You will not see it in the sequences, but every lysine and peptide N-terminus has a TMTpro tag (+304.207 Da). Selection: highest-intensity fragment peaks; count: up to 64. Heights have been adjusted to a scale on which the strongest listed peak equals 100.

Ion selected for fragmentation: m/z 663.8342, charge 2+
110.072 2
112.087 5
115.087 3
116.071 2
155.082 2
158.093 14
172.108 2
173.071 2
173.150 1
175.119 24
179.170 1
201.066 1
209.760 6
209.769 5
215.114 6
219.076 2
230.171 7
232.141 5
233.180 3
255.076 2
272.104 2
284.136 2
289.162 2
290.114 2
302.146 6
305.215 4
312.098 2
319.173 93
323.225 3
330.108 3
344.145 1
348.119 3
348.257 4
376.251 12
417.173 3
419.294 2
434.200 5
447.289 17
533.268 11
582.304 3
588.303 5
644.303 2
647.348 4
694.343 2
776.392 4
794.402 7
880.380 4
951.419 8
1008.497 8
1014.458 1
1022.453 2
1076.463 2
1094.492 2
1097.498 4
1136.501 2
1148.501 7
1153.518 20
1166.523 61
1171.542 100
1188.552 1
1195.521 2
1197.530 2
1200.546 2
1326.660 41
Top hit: AAW[+31.9898]EVDSGR (prob. 0.90)
Elemental formula: C50[13C]7H88N14[15N]2O20
Calculated mass: 1325.6536 Da
Precursor error: +0.2 ppm
Matched intensity: 52%
Protein match: Medium-chain specific acyl-CoA dehydrogenase, mitochondrial (ACADM, P11310)
Location: 340-348
Assigned peaks:
* 112.09 = imm. R-NH3
* 158.09 = y1-NH3
* 175.12 = y1
* 215.11 = y2-NH3
* 232.14 = y2
* 290.11 = AW[+31.9898] internal
* 302.15 = y3-NH3
* 305.22 = intact tag
* 319.17 = y3
* 330.11 = W[+31.9898]E-H2O internal
* 344.15 = EVD internal
* 348.12 = W[+31.9898]E internal
* 348.26 = a1
* 376.25 = b1
* 417.17 = y4-NH3
* 419.29 = a2
* 434.20 = y4
* 447.29 = b2
* 533.27 = y5
* 644.30 = y6-H2O
* 647.35 = b3-H2O
* 776.39 = b4-H2O
* 794.40 = b4
* 880.38 = y7
* 951.42 = y8
* 1008.50 = b6
* 1326.66 = precursor

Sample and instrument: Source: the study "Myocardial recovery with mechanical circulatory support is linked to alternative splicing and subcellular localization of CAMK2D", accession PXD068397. Source species: Homo sapiens. enzyme=trypsin. Mass spectrometer used: Q Exactive HF-X. Where isotope peaks gave a fragment's charge, it was converted to its singly charged m/z.